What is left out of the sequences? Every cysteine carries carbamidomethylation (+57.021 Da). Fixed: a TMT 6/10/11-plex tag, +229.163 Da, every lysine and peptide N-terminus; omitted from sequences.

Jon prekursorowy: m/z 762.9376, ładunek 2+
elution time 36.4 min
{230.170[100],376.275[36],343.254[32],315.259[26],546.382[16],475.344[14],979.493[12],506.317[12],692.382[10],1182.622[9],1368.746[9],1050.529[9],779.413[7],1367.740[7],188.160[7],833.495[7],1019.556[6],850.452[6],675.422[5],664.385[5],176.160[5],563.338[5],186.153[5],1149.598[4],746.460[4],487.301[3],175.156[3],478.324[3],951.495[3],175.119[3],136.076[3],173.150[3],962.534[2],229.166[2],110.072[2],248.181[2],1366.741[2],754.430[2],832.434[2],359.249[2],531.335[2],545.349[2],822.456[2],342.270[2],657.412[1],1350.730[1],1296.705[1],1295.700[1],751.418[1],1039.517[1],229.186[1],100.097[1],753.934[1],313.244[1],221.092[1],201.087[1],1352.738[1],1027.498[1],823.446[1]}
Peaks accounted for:
376.28 y1
475.34 y2
546.38 y3
675.42 y4
746.46 y5
833.50 y6
962.53 y7
1019.56 y8
1182.62 y9
343.25 b1
506.32 b2
563.34 b3
692.38 b4
779.41 b5
850.45 b6
979.49 b7
1050.53 b8
1149.60 b9
359.25 y1-NH3
657.41 y4-H2O
832.43 b6-H2O
315.26 a1
478.32 a2
664.39 a4
751.42 a5
822.46 a6
951.50 a7
753.93 precursor-H2O 2+
754.43 precursor-NH3 2+
201.09 int(AE)
221.09 int(YG)
136.08 Imm-Y
230.17 intact tag
Peptide: IYGESAEAVK [0.99]
Theoretical neutral mass: 1523.8601 Da; Error: +0.4 ppm; Matched intensity: 83%; Backbone bonds with an ion: 9 of 9; Protein match: RNA-binding protein FXR1 (Fxr1, Q61584); Protein's organism: Mus musculus

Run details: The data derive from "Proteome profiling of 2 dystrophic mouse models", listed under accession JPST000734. Derived from Mus musculus. Experimental condition: strain: C57BL/6 background; material: tibialis anterior muscle; health: mixed: healthy and Duchenne muscular dystrophy models; multiplexed genotypes: wild type, mdx, mdx52 (3 mice each); fraction: IEF fraction 52. The proteins were cleaved with trypsin. Fragmentation: HCD; instrument: Q Exactive.